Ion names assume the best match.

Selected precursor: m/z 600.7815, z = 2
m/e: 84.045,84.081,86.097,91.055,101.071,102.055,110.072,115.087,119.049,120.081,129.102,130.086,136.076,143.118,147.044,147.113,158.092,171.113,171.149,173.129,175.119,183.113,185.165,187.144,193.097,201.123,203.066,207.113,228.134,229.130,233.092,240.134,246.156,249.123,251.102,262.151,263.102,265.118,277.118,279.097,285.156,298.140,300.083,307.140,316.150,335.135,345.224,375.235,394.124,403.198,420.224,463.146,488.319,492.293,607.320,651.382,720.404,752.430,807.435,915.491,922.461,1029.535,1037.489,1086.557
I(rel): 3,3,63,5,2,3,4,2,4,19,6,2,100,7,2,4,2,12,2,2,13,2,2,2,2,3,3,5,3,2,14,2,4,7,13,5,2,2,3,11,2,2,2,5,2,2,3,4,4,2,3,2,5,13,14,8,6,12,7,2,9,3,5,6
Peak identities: 175.12 -> y1 +R, 246.16 -> y2 +A, 345.22 -> y3 +V, 492.29 -> y4 +F, 607.32 -> y5 +D, 720.40 -> y6 +L, 807.44 -> y7 +S, 922.46 -> y8 +D, 1037.49 -> y9 +D, 279.10 -> b2 +YD, 394.12 -> b3 +D, 158.09 -> y1-NH3, 229.13 -> y2-NH3, 463.15 -> b4-H2O, 251.10 -> a2, 173.13 -> int. SL-CO, 183.11 -> int. SL-H2O, 201.12 -> int. SL, 203.07 -> int. DS, 263.10 -> int. DF, 298.14 -> int. DSL-H2O, 316.15 -> int. DSL, 86.10 -> L/I immonium, 120.08 -> F immonium, 136.08 -> Y immonium
Possible sequences:
1. YDDSLDFVAR (prob. 99%)
Modified residues: none
Molecular formula: C53H77N13O19
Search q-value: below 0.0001
Organism: Aliivibrio salmonicida
Precursor neutral mass: 1199.548 Da
Residues whose order the peaks leave open: none
Probably co-isolated: LGGGYTYLLSR/2 at m/z 600.33, with 171.11 -> b2, 228.13 -> b3, 262.15 -> y2, 285.16 -> b4, 375.24 -> y3, 488.32 -> y4, 651.38 -> y5, 752.43 -> y6, 915.49 -> y7, 1029.54 -> y9, 1086.56 -> y10

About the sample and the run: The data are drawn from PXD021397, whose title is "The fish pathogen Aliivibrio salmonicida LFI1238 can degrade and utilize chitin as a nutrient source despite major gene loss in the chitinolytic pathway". Taxonomy: Aliivibrio salmonicida LFI1238. Sample details: strain: LFI1238; medium: minimal medium with 1% beta-chitin as sole carbon source; time: mid-exponential phase. Enzyme: trypsin. Fragmentation was carried out by HCD, with Q Exactive as the instrument.